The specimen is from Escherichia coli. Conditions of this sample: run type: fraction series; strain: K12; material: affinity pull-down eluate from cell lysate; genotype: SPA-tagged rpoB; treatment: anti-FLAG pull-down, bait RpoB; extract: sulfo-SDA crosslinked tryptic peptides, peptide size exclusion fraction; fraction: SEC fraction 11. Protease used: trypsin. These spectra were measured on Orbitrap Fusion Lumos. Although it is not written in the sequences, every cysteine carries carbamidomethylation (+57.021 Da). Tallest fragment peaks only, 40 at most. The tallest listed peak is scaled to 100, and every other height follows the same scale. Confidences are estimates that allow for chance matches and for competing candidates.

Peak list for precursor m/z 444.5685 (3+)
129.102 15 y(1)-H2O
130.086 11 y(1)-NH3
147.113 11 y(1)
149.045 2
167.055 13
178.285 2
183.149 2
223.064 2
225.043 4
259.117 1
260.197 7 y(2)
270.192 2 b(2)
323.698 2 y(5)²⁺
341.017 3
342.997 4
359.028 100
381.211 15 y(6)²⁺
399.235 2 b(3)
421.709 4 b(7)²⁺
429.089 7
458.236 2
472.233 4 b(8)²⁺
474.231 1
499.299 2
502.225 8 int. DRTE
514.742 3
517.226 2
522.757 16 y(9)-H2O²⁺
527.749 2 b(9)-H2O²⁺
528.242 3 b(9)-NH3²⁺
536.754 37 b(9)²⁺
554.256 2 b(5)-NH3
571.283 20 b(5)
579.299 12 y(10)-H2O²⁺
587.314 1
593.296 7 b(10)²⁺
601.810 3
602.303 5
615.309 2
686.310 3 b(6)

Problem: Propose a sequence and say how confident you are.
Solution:
#1 RIEGDDRTELK (99%)

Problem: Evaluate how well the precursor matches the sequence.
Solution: The computed m/z is 444.5686; the error is therefore -0.3 ppm.

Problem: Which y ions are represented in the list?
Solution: y1, y2, y5 and y6.

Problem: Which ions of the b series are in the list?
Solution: b2, b3, b5, b6, b7, b8, b9 and b10.

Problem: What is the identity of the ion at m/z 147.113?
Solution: It is y(1) at m/z 147.113: the last residue (K), charge 1+.